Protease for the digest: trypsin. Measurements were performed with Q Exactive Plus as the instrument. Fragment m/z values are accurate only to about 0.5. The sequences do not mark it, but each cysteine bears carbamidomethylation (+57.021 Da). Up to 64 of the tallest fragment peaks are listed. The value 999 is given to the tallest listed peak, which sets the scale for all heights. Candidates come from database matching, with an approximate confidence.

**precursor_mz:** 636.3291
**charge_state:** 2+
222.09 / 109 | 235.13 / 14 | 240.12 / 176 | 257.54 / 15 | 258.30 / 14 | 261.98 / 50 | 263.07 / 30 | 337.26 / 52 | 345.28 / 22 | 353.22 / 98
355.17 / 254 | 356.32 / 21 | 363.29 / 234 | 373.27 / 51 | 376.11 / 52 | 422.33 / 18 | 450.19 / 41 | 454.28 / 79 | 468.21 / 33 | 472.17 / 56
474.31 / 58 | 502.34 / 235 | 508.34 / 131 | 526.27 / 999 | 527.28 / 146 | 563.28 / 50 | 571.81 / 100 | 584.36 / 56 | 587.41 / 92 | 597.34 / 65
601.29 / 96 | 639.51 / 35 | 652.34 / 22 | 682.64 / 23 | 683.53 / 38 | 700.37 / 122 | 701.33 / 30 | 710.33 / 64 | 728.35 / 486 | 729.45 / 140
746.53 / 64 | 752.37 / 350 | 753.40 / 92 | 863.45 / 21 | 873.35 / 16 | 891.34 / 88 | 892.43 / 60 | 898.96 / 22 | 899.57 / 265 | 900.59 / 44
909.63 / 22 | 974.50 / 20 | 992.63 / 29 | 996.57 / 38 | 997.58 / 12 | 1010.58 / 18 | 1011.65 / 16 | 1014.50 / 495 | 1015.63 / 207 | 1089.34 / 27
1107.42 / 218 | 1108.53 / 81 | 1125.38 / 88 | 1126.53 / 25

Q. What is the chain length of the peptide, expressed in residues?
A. The peptide is 10 residues long.

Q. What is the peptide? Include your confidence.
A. EKDFLIYTDK
Est. probability: 99%

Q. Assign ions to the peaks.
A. 240.12 b2-18, 261.98 y2, 355.17 b3-18, 363.29 y3, 373.27 b3, 502.34 b4-18, 526.27 y4, 527.28 y4 iso1, 571.81 y9(2+), 639.51 y5, 728.35 b6-18, 746.53 b6, 752.37 y6, 753.40 y6 iso1, 891.34 b7-18, 899.57 y7, 900.59 y7 iso1, 909.63 b7, 992.63 b8-18, 996.57 y8-18, 1010.58 b8, 1014.50 y8, 1015.63 y8 iso1, 1107.42 b9-18, 1125.38 b9, 1126.53 b9 iso1

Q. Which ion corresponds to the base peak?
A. m/z 526.27 is due to y4, that is, the last 4 residues (YTDK), charge 1+.

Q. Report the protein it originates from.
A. Putative sensory transducer protein YvaQ (yvaQ, O32239), residues 66 to 75.